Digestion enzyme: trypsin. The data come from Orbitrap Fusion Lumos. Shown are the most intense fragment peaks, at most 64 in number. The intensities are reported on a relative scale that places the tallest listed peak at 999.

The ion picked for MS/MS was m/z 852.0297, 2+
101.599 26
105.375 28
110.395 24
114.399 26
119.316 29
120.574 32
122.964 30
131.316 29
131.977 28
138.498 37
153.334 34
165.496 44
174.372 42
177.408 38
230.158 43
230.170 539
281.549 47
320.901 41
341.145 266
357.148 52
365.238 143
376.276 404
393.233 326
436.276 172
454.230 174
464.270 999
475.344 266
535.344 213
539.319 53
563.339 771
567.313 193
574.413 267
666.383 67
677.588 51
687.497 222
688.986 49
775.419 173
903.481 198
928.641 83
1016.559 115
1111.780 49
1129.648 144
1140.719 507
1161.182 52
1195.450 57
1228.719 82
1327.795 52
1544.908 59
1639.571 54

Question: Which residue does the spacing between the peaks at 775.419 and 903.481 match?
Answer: The residue mass of glutamine (Q) is 128.059, which matches the gap of 128.062.

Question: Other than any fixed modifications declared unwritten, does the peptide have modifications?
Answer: Yes. On the peptide: a TMT 6/10/11-plex tag on the N-terminus and a TMT 6/10/11-plex tag on K11.

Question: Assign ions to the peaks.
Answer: 230.17 -> tag ion; 341.15 -> int(PDQ); 365.24 -> a1; 376.28 -> y1; 393.23 -> b1; 436.28 -> a2; 454.23 -> int(PDQI); 464.27 -> b2; 475.34 -> y2; 535.34 -> a3; 563.34 -> b3; 567.31 -> int(PDQIL); 574.41 -> y3; 666.38 -> int(PDQILV); 687.50 -> y4; 775.42 -> b5; 903.48 -> b6; 928.64 -> y6; 1016.56 -> b7; 1129.65 -> b8; 1140.72 -> y8; 1228.72 -> b9

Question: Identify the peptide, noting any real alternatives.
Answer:
1. (+229.16)-YAVPDQILVVK(+229.16) (confidence 0.99)